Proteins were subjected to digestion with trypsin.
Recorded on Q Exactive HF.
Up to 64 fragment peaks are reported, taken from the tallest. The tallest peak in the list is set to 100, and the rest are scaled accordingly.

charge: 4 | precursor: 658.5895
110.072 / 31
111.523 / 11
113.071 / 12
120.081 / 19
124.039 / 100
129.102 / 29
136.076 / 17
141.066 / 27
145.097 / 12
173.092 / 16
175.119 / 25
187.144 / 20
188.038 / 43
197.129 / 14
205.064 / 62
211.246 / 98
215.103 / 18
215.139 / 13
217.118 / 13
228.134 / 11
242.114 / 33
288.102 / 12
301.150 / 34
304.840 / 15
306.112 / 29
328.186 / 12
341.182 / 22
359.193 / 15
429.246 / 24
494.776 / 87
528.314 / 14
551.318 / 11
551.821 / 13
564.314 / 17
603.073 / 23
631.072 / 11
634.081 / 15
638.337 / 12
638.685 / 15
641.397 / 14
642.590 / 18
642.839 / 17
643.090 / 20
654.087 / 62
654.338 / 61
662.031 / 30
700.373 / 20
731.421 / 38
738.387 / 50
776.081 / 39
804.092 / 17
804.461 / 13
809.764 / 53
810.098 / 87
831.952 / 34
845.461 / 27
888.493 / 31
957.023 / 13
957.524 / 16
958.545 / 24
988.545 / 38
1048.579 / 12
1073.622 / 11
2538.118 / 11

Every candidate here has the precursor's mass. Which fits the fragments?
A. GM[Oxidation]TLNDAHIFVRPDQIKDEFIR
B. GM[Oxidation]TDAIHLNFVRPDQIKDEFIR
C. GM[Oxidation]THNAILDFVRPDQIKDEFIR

GM[Oxidation]TLNDAHIFVRPDQIKDEFIR (A). Ion matches (b and y): 13 for A, 8 for B and 8 for C.

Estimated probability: 99%
Annotation:
* 110.072 = Imm-H
* 120.081 = Imm-F
* 141.066 = b2-CH4SO
* 175.119 = y1
* 205.064 = b2
* 242.114 = b3-CH4SO
* 288.102 = b3-H2O
* 306.112 = b3
* 564.314 = y4
* 642.590 = prec-CH4SO 4+
* 642.839 = prec-CH4SO 4+ isotope
* 643.090 = prec-CH4SO 4+ 2nd isotope
* 654.087 = prec-H2O 4+
* 654.338 = prec-NH3 4+
* 662.031 = y16 3+
* 700.373 = y17 3+
* 738.387 = y18 3+
* 776.081 = y19 3+
* 809.764 = y20 3+
* 810.098 = y20 3+ isotope
* 831.952 = y13 2+
* 888.493 = y14 2+
* 957.023 = y15 2+
* 957.524 = y15 2+ isotope
* 1048.579 = y8